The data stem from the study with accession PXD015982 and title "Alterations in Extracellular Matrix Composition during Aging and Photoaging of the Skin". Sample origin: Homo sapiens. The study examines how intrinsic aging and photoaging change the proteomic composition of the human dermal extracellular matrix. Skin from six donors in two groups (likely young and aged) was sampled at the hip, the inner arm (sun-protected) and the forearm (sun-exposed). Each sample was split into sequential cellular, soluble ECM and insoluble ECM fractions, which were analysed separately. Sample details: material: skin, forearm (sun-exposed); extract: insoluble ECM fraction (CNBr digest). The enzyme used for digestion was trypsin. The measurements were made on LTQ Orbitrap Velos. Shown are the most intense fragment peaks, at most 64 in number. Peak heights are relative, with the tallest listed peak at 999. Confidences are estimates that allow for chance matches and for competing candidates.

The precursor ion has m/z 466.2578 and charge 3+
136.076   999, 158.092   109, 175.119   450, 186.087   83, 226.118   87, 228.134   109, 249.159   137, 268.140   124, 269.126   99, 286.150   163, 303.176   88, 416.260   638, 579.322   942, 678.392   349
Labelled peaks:
| m/z | ion |
|---|---|
| 136.076 | immonium Y |
| 579.322 | y4 |
| 416.260 | y3 |
| 175.119 | y1 |
| 678.392 | y5 |
| 286.150 | y2-NH3 |
| 228.134 | b2 |
| 158.092 | y1-NH3 |
| 303.176 | y2 |
| 186.087 | internal-NA |
Possible sequences: {"LNAYTGVVYLQR": "99%"}
Modifications: none
Formula: C64H101N17O18
Monoisotopic mass: 1395.7510 Da
Taxon: Homo sapiens
Order not shown by the fragments: L1-N2, A3-V7